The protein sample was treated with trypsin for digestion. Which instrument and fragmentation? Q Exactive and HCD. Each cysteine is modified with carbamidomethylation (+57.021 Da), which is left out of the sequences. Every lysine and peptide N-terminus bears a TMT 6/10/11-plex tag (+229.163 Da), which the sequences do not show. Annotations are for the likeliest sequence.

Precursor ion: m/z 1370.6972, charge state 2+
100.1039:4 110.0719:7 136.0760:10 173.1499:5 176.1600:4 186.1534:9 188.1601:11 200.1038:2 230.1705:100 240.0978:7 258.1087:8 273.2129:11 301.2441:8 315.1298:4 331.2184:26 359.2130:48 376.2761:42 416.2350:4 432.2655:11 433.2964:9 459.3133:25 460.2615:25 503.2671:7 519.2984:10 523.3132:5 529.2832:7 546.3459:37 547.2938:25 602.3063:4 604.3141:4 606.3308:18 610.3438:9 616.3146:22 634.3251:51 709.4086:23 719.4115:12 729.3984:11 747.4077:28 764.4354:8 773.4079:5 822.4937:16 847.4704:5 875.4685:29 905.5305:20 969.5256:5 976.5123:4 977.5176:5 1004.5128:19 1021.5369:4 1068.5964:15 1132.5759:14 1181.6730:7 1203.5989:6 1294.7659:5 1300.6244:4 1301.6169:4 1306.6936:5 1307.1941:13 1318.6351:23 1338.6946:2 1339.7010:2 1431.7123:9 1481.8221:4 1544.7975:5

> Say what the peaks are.
376.2761 (y(1)), 523.3132 (y(2)), 610.3438 (y(3)), 773.4079 (y(4)), 359.2130 (b(1)), 460.2615 (b(2)), 547.2938 (b(3)), 634.3251 (b(4)), 747.4077 (b(5)), 875.4685 (b(6)), 1004.5128 (b(7)), 1132.5759 (b(8)), 1203.5989 (b(9)), 1318.6351 (b(10)), 1431.7123 (b(11)), 1544.7975 (b(12)), 459.3133 (y(2)-CH4SO), 546.3459 (y(3)-CH4SO), 709.4086 (y(4)-CH4SO), 822.4937 (y(5)-CH4SO), 969.5256 (y(6)-CH4SO), 529.2832 (b(3)-H2O), 616.3146 (b(4)-H2O), 729.3984 (b(5)-H2O), 1300.6244 (b(10)-H2O), 1301.6169 (b(10)-NH3), 331.2184 (a(1)), 432.2655 (a(2)), 519.2984 (a(3)), 606.3308 (a(4)), 719.4115 (a(5)), 847.4704 (a(6)), 976.5123 (a(7)), 1338.6946 (precursor-CH4SO^2), 200.1038 (QA internal), 240.0978 (QE-H2O internal), 258.1087 (QE internal), 315.1298 (QAD internal), 136.0760 (imm(Y)), 230.1705 (cleaved tag)

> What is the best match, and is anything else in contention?
ETSSLQEQADILYM(ox)LYSM(ox)K, probability 99%

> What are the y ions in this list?
y1, y2, y3 and y4.